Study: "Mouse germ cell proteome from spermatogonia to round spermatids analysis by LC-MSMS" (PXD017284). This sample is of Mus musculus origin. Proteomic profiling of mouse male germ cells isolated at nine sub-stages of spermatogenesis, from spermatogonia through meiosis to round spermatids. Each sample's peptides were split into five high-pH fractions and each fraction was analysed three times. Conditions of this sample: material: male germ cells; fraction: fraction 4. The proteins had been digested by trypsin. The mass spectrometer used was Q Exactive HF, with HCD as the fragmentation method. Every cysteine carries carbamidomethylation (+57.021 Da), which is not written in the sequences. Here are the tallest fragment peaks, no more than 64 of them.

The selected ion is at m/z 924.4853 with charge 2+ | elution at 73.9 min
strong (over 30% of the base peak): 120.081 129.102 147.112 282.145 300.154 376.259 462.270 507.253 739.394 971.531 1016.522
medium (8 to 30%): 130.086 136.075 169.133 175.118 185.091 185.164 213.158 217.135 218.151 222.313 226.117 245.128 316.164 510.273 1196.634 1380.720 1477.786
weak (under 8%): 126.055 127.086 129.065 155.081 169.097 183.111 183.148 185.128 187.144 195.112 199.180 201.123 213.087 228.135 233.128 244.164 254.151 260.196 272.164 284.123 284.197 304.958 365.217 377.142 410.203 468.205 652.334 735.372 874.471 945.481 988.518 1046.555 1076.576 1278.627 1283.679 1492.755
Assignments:
y1	147.112
y2	218.151
y3	365.217
y4	462.270
y8	874.471
y9	971.531
y11	1196.634
y12	1283.679
y13	1380.720
y14	1477.786
y14++	739.394
b3	300.154
b7	652.334
y1-H2O	129.102
y1-NH3	130.086
y2-NH3	201.123
b3-H2O	282.145
a3	272.164
int(AP)	169.097
int(PS)	185.091
int(LA)	185.128
int(PP)	195.112
int(PF-CO)	217.135
int(PQ)	226.117
int(PF)	245.128
int(APF)	316.164
int(PSPQ)	410.203
int(PPSPQ)	507.253
int(PPMLA)	510.273
immonium F	120.081
ID: ADLAPPSPQPPMLAPFAK - near certain, 99%
Calculated monoisotopic mass: 1846.9651 Da
Cleavages seen: 11 of 17
Source protein: Transcription initiation factor TFIID subunit 3 (Taf3, Q5HZG4)
Taxon: Mus musculus
Stretches of unproven order: A1-L3, P8-Q9, P11-A14